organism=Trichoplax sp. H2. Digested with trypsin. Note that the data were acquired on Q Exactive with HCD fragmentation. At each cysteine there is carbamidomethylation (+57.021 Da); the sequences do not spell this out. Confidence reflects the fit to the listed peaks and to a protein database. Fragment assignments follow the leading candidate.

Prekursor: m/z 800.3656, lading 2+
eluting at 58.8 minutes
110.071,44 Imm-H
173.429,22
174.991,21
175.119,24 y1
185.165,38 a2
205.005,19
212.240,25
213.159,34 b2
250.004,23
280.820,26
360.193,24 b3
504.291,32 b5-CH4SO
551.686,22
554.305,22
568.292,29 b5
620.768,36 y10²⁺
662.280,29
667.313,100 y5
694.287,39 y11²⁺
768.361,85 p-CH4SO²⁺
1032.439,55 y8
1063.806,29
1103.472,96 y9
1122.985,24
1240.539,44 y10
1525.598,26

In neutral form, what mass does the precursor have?
1598.717 Da, found by subtracting 1.00728 from the m/z and multiplying the difference by 2.

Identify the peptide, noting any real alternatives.
1. VLM[+15.9949]HASYDYQNSR [99%]

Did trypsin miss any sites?
No.